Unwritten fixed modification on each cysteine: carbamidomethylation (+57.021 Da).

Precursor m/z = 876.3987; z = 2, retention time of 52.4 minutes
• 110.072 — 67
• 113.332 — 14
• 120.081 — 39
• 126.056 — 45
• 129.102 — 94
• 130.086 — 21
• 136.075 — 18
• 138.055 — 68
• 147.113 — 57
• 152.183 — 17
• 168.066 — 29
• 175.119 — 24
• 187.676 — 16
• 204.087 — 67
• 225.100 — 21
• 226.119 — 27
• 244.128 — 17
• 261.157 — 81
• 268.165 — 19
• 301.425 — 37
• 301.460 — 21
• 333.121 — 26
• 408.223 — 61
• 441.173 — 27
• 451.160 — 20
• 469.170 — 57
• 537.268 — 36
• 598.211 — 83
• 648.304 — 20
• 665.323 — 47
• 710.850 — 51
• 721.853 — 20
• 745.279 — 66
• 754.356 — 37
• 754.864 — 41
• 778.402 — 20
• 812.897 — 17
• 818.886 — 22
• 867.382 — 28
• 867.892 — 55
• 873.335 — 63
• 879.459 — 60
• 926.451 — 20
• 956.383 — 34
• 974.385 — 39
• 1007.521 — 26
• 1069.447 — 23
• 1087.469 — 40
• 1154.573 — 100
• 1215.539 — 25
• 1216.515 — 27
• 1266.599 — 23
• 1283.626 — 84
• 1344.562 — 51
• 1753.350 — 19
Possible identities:
1. DESHEFQTLQEFNK, almost certain, 99%
Formula: C76H110N20O28; Theoretical neutral mass: 1750.7798 Da; Mass error: +1.7 ppm; Bonds covered: 13 of 13; Species: Danio rerio; Observed mass: 1750.783 Da; Residues the ladder does not order: none
Interpreted peaks:
- y1, 147.113
- y2, 261.157
- y3, 408.223
- y4, 537.268
- y5, 665.323
- y6, 778.402
- y7, 879.459
- y8, 1007.521
- y9, 1154.573
- y10, 1283.626
- y11 2+, 710.850
- y12 2+, 754.356
- y13 2+, 818.886
- b4, 469.170
- b5, 598.211
- b6, 745.279
- b7, 873.335
- b8, 974.385
- b9, 1087.469
- b10, 1215.539
- b11, 1344.562
- y1-H2O, 129.102
- y1-NH3, 130.086
- y2-NH3, 244.128
- y5-NH3, 648.304
- y10-NH3, 1266.599
- b4-H2O, 451.160
- b8-H2O, 956.383
- b9-H2O, 1069.447
- a4, 441.173
- p-H2O 2+, 867.382
- p-NH3 2+, 867.892
- int. SH, 225.100
- immonium H, 110.072
- immonium F, 120.081
- y12 2+ isotope, 754.864

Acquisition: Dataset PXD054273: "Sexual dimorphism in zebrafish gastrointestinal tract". Sample source (organism): Danio rerio. Label-free proteomics of the zebrafish gastrointestinal tract to identify proteins underlying sexual dimorphism in digestion, absorption and drug metabolism. The sample: material: gastrointestinal tract. Peptides were produced with trypsin as the protease. Tandem mass spectra were obtained on Q Exactive HF by means of HCD fragmentation.